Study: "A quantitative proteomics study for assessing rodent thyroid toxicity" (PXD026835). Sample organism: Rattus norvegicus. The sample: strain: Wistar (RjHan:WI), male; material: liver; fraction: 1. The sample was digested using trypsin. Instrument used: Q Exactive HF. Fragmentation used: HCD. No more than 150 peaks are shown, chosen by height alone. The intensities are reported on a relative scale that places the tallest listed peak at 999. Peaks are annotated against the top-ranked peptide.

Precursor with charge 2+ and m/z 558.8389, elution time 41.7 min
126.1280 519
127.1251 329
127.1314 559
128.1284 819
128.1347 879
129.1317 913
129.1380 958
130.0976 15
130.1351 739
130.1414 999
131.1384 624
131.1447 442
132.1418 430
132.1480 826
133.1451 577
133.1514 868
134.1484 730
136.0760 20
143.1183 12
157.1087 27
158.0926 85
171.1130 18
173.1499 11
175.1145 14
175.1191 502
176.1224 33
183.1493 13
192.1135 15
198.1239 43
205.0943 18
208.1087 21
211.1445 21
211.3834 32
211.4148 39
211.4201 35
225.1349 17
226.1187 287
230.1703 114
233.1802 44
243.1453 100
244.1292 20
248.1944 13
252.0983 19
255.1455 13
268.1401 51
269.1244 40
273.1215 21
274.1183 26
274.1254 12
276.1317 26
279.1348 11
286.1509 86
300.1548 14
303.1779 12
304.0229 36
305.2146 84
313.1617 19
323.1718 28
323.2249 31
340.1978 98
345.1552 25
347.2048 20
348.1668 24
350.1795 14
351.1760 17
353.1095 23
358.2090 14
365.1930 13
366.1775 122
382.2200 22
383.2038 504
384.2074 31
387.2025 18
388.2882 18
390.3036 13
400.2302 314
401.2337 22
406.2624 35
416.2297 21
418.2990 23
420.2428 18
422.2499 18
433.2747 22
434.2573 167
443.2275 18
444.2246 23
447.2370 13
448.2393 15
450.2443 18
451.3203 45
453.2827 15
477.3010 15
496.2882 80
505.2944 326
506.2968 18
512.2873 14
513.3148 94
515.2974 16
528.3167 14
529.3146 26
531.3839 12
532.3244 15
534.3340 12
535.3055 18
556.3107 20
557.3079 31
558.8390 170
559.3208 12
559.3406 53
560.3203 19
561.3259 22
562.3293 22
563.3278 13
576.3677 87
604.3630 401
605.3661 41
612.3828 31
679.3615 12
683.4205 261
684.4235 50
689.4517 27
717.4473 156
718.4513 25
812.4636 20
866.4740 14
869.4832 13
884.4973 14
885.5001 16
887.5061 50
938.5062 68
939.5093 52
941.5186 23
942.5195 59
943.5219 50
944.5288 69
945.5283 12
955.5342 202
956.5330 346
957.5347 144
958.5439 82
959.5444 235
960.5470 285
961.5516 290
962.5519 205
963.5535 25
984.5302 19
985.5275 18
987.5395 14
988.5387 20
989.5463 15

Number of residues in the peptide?
Residue count: 7.

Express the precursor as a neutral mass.
(m/z − 1.00728) × 2 = 1115.663 Da.

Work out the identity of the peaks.
175.1191 y1, 303.1779 y2, 400.2302 y3, 513.3148 y4, 612.3828 y5, 683.4205 y6, 434.2573 b1, 505.2944 b2, 604.3630 b3, 717.4473 b4, 157.1087 y1-H2O, 158.0926 y1-NH3, 286.1509 y2-NH3, 382.2200 y3-H2O, 383.2038 y3-NH3, 496.2882 y4-NH3, 406.2624 a1, 477.3010 a2, 576.3677 a3, 689.4517 a4, 558.8390 prec++, 143.1183 int(AV-CO), 171.1130 int(AV), 183.1493 int(LP-CO), 198.1239 int(PQ-CO), 211.1445 int(LP), 226.1187 int(PQ), 305.2146 whole tag, 126.1280 reporter, 127.1251 reporter, 127.1314 reporter, 128.1284 reporter, 128.1347 reporter, 129.1317 reporter, 129.1380 reporter, 130.1351 reporter, 130.1414 reporter, 131.1384 reporter, 131.1447 reporter, 132.1418 reporter, 132.1480 reporter, 133.1451 reporter, 133.1514 reporter, 134.1484 reporter, 176.1224 y1 M+1, 384.2074 y3-NH3 M+1, 401.2337 y3 M+1, 506.2968 b2 M+1, 559.3406 prec++ M+1, 605.3661 b3 M+1, 684.4235 y6 M+1, 718.4513 b4 M+1

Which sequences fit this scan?
[TMTpro]-EAVLPQR (near certain)

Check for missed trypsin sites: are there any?
There are none.